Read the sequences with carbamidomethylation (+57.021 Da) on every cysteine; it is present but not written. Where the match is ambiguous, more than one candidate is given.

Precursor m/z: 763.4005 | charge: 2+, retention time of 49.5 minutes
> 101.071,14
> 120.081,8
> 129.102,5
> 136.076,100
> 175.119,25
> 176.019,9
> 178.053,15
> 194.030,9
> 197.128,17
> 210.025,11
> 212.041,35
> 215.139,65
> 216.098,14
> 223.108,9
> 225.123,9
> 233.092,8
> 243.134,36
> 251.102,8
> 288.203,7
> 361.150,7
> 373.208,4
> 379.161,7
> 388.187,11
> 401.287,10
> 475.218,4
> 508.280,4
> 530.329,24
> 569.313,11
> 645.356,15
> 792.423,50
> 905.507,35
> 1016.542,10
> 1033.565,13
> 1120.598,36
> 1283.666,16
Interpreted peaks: 175.119 y1 +R; 288.203 y2 +I; 401.287 y3 +L; 530.329 y4 +E; 645.356 y5 +D; 792.423 y6 +F; 905.507 y7 +I; 1033.565 y8 +Q; 1120.598 y9 +S; 1283.666 y10 +Y; 243.134 b2 +EL; 1016.542 y8-NH3; 508.280 y8-H2O^2+; 225.123 b2-H2O; 388.187 b3-H2O; 475.218 b4-H2O; 215.139 a2; 216.098 int SQ; 223.108 int YS-CO; 233.092 int YS-H2O; 251.102 int YS; 361.150 int YSQ-H2O; 379.161 int YSQ; 101.071 Q immonium; 120.081 F immonium; 136.076 Y immonium
Best candidate: ELYSQIFDELIR
Match confidence: firm
Could also be: none
Chemical formula: C70H108N16O22 | Theoretical neutral mass: 1524.7824 Da | Precursor error: +2.6 ppm | Matched intensity: 82% | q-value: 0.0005

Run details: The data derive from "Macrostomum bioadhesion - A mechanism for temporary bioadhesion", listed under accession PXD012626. The biological source of the sample is Macrostomum lignano. Recorded for this sample: strain: DV1; material: adhesive footprints. Enzymatic digestion was performed using trypsin. The mass spectrometer used was Q Exactive, with HCD as the fragmentation method.